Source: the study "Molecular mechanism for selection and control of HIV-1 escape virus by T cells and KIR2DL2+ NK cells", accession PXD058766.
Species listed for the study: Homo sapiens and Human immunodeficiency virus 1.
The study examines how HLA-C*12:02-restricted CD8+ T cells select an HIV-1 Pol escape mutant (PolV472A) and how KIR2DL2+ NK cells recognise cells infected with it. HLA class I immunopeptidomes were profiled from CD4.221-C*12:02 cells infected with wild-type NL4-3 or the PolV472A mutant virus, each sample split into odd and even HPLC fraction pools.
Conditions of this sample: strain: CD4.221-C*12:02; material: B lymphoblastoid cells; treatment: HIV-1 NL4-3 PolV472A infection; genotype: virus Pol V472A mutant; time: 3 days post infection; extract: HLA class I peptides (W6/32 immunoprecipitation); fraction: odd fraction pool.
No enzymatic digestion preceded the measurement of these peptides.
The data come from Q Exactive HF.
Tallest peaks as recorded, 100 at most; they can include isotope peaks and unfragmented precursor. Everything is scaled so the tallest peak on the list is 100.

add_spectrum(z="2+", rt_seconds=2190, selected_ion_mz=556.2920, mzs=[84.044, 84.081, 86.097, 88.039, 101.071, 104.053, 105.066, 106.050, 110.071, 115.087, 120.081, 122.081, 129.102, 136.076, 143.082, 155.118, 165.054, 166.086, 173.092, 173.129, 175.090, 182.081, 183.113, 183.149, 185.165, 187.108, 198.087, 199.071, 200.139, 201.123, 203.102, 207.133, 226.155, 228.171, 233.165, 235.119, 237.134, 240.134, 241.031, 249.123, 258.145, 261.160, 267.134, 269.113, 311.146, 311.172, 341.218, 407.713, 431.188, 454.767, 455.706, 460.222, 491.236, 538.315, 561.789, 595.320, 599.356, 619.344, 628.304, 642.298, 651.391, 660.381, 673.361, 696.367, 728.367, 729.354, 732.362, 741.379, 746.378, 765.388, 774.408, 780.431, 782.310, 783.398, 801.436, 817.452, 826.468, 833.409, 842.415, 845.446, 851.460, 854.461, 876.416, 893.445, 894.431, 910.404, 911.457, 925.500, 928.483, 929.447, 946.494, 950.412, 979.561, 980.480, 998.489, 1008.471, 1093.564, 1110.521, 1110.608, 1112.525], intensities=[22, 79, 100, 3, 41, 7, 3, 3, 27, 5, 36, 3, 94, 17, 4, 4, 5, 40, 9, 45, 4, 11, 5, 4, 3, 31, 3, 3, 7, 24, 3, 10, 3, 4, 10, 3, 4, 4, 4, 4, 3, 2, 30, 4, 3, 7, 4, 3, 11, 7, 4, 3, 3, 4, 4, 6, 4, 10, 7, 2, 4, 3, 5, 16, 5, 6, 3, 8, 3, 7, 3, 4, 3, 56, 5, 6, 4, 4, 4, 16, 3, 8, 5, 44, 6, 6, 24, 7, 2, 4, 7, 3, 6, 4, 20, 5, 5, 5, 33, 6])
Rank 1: LSQSTRTATF
Probability correct: 99%
Elemental formula: C47H78N14O17
Share of listed intensity explained: 50%
Bond coverage: 9 of 9
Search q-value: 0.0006
Protein: Polymerase delta-interacting protein 3 (POLDIP3, Q9BY77)
Protein positions: 41-50
Measured neutral mass: 1110.569 Da
Order not fixed by the main ion series: none
Fragment assignments:
  86.10 immonium L/I
  783.40 y7
  173.13 a2
  893.45 y8-H2O
  101.07 immonium Q
  166.09 y1
  120.08 immonium F
  267.13 y2
  201.12 b2
  911.46 y8
  84.04 immonium Q-NH3
  998.49 y9
  696.37 y6
  845.45 b8
  173.09 internal TA
  946.49 b9
  311.17 b3-H2O
  765.39 y7-H2O
  894.43 y8-NH3
  817.45 a8
  595.32 y5
  673.36 b6
  183.11 b2-H2O
  249.12 y2-H2O
  980.48 y9-H2O
  774.41 b7
  491.24 y9-NH3++
  928.48 b9-H2O